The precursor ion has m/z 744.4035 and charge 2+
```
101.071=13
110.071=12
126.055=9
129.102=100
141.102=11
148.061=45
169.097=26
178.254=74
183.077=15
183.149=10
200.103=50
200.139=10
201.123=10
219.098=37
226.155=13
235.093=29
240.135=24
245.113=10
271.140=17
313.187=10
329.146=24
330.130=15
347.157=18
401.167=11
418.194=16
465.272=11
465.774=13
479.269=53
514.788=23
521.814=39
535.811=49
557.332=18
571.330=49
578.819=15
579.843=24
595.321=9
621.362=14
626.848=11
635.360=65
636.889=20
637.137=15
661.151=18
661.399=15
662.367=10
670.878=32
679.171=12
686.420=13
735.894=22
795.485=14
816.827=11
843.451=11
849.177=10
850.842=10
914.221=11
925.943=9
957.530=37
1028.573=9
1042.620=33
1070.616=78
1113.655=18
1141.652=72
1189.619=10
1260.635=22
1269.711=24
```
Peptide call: KVATRGLC[Carbamidomethyl]AIAQAE, probability 99%
Modified residues: carbamidomethylation on C8
Elemental formula: C62H110N20O20S
Error: -0.1 ppm
Bond coverage: 6 of 13
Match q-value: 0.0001
Taxon: Homo sapiens
Precursor neutral mass: 1486.792 Da
Residues whose order the peaks leave open: K1-V2, A3-A9
Peak annotations: 148.061 -> y1, 219.098 -> y2, 347.157 -> y3, 418.194 -> y4, 1260.635 -> y12, 957.530 -> b9, 479.269 -> b9(2+), 1070.616 -> b10, 535.811 -> b10(2+), 1141.652 -> b11, 571.330 -> b11(2+), 1269.711 -> b12, 635.360 -> b12(2+), 670.878 -> b13(2+), 329.146 -> y3-H2O, 330.130 -> y3-NH3, 401.167 -> y4-NH3, 626.848 -> b12-NH3(2+), 662.367 -> b13-NH3(2+), 1042.620 -> a10, 1113.655 -> a11, 735.894 -> p-NH3(2+), 200.103 -> internal AQ, 271.140 -> internal AQA, 313.187 -> internal IAQ, 101.071 -> immonium Q

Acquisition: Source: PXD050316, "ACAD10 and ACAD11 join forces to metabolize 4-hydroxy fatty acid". This sample is of Homo sapiens origin. Digestion was done with Glu-C. These are HCD spectra acquired on Orbitrap Fusion Lumos.